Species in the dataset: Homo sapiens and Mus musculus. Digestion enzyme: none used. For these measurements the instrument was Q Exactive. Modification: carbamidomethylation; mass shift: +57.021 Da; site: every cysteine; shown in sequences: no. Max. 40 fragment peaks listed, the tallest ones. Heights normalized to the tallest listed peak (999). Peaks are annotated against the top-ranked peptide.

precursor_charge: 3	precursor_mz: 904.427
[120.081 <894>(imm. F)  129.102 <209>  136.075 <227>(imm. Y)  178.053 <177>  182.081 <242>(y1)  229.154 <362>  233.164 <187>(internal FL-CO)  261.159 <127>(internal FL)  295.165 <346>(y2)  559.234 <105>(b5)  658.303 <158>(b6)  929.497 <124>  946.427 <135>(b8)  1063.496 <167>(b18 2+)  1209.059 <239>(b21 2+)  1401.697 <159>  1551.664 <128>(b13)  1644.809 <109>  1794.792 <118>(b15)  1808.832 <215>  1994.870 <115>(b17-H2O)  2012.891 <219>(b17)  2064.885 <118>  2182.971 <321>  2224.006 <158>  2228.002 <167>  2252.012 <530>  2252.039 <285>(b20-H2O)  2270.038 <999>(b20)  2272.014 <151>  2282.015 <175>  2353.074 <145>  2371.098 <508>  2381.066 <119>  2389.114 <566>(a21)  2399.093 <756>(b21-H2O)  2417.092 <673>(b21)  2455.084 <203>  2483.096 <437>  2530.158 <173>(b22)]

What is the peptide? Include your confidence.
AEDKDVCKNYQEAKDAFLGSFLY (0.99)

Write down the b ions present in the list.
b5, b6, b8, b13, b15, b17, b18, b20, b21 and b22.

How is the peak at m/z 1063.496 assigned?
Identity of m/z 1063.496: b18 2+ - the first 18 residues (AEDKDVCKNYQEAKDAFL), charge 2+.